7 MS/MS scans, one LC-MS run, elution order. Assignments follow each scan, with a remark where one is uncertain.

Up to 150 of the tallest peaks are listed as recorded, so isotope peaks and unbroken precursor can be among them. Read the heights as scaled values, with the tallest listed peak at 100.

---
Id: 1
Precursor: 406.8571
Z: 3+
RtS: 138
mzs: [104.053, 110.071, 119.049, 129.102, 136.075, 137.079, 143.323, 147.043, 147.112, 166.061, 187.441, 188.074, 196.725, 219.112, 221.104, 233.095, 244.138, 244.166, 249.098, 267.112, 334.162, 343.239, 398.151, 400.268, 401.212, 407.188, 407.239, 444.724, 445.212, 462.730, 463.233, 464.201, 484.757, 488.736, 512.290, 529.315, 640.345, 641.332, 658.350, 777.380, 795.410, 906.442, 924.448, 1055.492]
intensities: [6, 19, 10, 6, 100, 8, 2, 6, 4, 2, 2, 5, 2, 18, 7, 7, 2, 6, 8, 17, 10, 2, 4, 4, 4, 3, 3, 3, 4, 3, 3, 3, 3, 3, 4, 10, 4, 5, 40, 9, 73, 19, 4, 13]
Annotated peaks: y1 +K 147.112; y2 +P 244.166; y3 +R 400.268; y5 +EE 658.350; y6 +H 795.410; y7 +E 924.448; y7++ 462.730; y8 +M 1055.492; y1-H2O 129.102; y5-H2O 640.345; y7-H2O 906.442; internal-MEH 398.151; M immonium 104.053; H immonium 110.071; Y immonium 136.075; Y immonium iso1 137.079; y7++ iso1 463.233
Putative peptide: YMEHEERPK
How sure: confident, 99%
Other possibilities: none close
Molecular formula: C52H79N15O17S; Stretches of unproven order: none

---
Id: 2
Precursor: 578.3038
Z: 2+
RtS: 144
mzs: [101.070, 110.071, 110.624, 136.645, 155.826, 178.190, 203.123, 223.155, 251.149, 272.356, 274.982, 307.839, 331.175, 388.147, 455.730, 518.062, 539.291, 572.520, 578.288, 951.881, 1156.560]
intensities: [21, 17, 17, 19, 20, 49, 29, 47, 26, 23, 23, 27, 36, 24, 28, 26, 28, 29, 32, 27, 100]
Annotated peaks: no assignments
Putative peptide: no confident match

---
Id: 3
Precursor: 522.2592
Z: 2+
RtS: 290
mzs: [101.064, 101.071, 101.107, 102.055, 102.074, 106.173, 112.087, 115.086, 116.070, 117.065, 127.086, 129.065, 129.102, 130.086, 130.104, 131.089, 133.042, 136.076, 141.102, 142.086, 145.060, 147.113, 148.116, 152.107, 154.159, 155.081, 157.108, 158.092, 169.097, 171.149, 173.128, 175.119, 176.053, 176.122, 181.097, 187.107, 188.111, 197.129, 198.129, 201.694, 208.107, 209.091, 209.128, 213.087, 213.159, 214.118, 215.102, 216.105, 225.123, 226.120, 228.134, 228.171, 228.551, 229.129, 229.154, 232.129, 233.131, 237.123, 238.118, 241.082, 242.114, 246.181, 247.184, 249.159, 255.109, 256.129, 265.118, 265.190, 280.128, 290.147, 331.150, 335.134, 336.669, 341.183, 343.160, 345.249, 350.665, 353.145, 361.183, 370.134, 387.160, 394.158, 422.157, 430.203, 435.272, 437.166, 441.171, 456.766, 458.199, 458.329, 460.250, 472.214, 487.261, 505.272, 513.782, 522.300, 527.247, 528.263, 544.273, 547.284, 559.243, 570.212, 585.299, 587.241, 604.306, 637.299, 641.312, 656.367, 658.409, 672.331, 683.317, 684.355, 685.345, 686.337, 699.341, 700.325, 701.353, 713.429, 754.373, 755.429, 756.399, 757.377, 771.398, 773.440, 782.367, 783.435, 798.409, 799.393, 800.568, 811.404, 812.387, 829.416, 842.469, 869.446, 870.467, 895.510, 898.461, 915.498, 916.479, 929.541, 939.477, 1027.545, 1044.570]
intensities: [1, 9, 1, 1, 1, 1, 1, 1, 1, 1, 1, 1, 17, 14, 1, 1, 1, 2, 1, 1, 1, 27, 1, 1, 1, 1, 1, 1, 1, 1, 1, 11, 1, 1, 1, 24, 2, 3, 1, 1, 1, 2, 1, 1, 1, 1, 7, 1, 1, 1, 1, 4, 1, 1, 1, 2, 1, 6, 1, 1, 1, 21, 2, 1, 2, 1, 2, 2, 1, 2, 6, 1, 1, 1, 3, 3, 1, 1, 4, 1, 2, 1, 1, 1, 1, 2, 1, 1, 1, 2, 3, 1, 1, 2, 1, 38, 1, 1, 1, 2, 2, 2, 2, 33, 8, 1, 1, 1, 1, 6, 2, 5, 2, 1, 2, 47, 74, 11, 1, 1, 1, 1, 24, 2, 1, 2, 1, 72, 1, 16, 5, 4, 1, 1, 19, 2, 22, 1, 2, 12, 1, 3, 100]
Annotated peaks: y1 +R 175.119; y2 +D 290.147; y3 +A 361.183; y4 +V 460.250; y5 +S 547.284; y6 +G 604.306; y7 +P 701.353; y8 +Q 829.416; b2 +DV 215.102; b3 +Q 343.160; b8 754.373; y1-H2O 157.108; y1-NH3 158.092; y8-H2O 811.404; y8-NH3 812.387; a2 187.107; internal-PGS 242.114; internal-PGSV 341.183; internal-PGSVAD 527.247; Q immonium 101.071; R-NH3 immonium 112.087; Q immonium iso1 102.074; y1 iso1 176.122; a2 iso1 188.111; b2 iso1 216.105
Putative peptide: DVQPGSVADR
How sure: confident, 99%
Other possibilities: none close
Molecular formula: C42H70N14O17; Stretches of unproven order: D1-V2
Probably mixed in: DRDAEIVVK/2 at m/z 522.79, with y1 147.113; y2 246.181; y3 345.249; b3 387.160; b4 458.199; b5 587.241; y6 658.409; b6 700.325; y7 773.440; b7 799.393; b8 898.461; y8 929.541

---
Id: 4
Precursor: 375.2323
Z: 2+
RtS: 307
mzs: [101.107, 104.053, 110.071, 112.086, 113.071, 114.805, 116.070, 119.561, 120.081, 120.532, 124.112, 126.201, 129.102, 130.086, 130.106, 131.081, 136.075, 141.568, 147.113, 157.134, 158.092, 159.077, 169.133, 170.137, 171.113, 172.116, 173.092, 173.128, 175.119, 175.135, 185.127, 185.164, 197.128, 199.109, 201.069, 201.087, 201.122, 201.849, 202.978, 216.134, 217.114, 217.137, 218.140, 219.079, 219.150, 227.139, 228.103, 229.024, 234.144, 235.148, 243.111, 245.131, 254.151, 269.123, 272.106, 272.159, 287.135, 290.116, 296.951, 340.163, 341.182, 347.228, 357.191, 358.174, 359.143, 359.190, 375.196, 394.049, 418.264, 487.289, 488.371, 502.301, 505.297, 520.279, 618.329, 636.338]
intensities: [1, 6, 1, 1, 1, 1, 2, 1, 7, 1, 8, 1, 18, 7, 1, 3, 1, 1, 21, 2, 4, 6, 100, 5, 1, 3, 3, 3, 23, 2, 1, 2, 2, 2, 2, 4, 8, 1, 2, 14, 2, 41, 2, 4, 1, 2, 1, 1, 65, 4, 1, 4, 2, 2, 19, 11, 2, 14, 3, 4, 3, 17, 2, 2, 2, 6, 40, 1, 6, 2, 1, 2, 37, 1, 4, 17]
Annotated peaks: no assignments
Putative peptide: unidentified

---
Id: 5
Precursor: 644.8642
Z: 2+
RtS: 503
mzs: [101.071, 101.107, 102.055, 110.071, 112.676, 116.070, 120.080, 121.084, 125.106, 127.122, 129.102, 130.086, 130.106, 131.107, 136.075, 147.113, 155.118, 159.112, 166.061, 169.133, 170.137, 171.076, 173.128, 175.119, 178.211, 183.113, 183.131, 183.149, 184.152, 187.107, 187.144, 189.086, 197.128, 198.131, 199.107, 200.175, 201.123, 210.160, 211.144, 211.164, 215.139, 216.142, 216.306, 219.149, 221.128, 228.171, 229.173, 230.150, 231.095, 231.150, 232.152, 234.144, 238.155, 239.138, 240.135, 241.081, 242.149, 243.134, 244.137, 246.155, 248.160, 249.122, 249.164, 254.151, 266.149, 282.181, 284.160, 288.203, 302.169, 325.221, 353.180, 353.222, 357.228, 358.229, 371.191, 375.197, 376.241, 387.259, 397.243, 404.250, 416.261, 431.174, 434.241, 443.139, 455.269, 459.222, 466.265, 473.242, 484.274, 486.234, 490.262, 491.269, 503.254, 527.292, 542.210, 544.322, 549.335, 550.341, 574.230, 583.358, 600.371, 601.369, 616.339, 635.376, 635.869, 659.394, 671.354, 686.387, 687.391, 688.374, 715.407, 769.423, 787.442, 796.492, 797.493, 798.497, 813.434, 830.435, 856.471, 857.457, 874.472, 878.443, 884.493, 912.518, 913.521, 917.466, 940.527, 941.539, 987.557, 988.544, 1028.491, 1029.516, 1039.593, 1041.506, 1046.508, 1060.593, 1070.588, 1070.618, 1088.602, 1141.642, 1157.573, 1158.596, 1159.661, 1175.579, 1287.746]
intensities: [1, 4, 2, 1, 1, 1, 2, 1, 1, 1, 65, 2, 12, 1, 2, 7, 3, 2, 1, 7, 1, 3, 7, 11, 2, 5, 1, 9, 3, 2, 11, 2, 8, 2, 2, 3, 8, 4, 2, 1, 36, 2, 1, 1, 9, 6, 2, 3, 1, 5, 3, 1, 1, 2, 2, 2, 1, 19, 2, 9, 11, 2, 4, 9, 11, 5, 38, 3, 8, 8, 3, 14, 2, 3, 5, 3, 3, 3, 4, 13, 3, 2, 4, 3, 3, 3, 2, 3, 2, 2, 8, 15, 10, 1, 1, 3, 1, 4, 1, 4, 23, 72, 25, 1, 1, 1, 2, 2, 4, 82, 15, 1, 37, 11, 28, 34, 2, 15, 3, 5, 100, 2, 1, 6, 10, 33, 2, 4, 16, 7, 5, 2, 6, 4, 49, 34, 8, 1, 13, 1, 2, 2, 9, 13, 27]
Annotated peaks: y1 +R 175.119; y2 +L 288.203; y3 +Q 416.261; y4 +Q 544.322; y6 +SG 688.374; y7 +V 787.442; y8 +S 874.472; y9 +L 987.557; y10 +T 1088.602; b2 +LS 201.123; b3 +T 302.169; y4-NH3 527.292; y7-H2O 769.423; y10-H2O 1070.588; b2-H2O 183.113; b3-H2O 284.160; b4-H2O 397.243; b5-H2O 484.274; a2 173.128; Q immonium 101.071
Putative peptide: LSTLSVSGQQLR
How sure: confident, 99%
Other possibilities: none close
Molecular formula: C54H97N17O19; Stretches of unproven order: L1-S2, S7-G8
Probably mixed in: LEESDVLQEAR/2 at m/z 644.82, with b2 243.134; y2 246.155; y3 375.197; y4 503.254; y5 616.339; y6 715.407; y7 830.435; y8 917.466; y9 1046.508

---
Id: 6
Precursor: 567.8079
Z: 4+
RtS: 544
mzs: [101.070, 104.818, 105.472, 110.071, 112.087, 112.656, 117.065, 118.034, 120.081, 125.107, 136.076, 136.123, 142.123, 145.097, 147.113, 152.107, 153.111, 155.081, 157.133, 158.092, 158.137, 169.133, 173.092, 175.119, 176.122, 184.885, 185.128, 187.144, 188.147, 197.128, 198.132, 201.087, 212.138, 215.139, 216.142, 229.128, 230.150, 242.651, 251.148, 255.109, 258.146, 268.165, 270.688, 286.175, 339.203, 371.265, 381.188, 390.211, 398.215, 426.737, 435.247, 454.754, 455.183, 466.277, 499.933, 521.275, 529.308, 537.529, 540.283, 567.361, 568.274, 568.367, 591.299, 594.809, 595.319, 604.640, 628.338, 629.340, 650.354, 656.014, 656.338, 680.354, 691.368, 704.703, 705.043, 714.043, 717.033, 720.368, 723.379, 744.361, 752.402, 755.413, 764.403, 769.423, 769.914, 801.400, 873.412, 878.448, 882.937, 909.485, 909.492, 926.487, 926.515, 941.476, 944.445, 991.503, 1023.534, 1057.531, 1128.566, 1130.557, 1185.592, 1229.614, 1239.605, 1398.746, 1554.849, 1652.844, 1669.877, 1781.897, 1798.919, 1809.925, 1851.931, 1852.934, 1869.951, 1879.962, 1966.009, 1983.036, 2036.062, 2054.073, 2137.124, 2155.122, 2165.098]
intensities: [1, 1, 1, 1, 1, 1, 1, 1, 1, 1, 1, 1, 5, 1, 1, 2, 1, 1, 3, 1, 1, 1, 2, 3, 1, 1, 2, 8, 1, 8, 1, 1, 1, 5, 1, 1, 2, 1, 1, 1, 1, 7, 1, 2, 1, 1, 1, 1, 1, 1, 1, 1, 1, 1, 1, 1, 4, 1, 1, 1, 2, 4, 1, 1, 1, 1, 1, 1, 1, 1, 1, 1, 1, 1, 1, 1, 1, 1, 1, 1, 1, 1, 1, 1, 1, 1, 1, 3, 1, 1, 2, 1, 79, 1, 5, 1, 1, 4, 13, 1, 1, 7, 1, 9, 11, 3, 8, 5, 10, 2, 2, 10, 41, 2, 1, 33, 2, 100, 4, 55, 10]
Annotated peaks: y1 +R 175.119; y5 529.308; y8++ +PSR 435.247; y9 +G 926.515; y10++ +D 521.275; y11++ +F 594.809; y13 +PL 1398.746; y14 +R 1554.849; y15 +D 1669.877; y16 +E 1798.919; y17 +A 1869.951; y18 +L 1983.036; y19 +A 2054.073; y20 +T 2155.122; b2 +LT 215.139; b3 +A 286.175; y1-NH3 158.092; y2-NH3 229.128; y7-NH3 755.413; y9-NH3 909.492; y9-H2O++ 454.754; y10-H2O 1023.534; y15-NH3 1652.844; y16-NH3 1781.897; y17-H2O 1851.931; y17-NH3 1852.934; y18-NH3 1966.009; y19-H2O 2036.062; y20-H2O 2137.124; b2-H2O 197.128; b3-H2O 268.165; a2 187.144; internal-TA-CO 145.097; internal-GP 155.081; internal-AL-CO 157.133; internal-TA 173.092; internal-AL 185.128; internal-AE 201.087; internal-SVA 258.146; internal-GPSR 398.215; R-NH3 immonium 112.087; F immonium 120.081; internal-AL-CO iso1 158.137; y1 iso1 176.122; a2 iso1 188.147; b2-H2O iso1 198.132; b2 iso1 216.142
Putative peptide: LTALAEDRPLFDGPSRPSVAR
How sure: confident, 99%
Other possibilities: none close
Molecular formula: C99H162N30O31; Stretches of unproven order: P9-L10, P14-R16, P17-A20

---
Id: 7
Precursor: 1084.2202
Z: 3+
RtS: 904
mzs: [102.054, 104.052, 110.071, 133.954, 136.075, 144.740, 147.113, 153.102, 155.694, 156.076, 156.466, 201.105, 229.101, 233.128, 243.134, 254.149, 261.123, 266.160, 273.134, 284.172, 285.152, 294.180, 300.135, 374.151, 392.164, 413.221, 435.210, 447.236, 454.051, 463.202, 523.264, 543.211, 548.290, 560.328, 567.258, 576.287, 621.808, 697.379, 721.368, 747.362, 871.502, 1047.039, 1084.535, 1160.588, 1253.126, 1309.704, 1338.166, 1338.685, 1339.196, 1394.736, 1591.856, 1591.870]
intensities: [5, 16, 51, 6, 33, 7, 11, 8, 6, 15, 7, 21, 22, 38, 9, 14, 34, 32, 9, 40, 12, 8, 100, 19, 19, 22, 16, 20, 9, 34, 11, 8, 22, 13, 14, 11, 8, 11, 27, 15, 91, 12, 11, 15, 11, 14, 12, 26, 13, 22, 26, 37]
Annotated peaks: y1 +K 147.113; y2 +H 284.172; y3 +Y 447.236; y4 +L 560.328; y7 +PLT 871.502; y12++ 697.379; y14 +PT 1591.856; y20++ 1160.588; y24++ 1338.166; y25++ +L 1394.736; b2 +YP 261.123; b3 +M 392.164; b4 +A 463.202; b5 +L 576.287; b7 +GN 747.362; y2-H2O 266.160; b3-H2O 374.151; a2 233.128; a4 435.210; a5 548.290; internal-PM-CO 201.105; internal-PM 229.101; internal-LE 243.134; internal-PMAL 413.221; internal-PGRPD 523.264; E immonium 102.054; M immonium 104.052; H immonium 110.071; Y immonium 136.075
Putative peptide: YPMALGNLADLEELEPTPGRPDPLTLYHK
How sure: probable, 90%
Other possibilities: none close
Molecular formula: C147H228N36O45S; Stretches of unproven order: Y1-P2, G6-N7, L8-A9, D10-E15, P16-T17, P18-D22, P23-T25

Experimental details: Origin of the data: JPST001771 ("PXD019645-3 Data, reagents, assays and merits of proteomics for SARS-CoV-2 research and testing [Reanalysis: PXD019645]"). Proteolytic enzyme: trypsin. Source instrument: Orbitrap Fusion Lumos.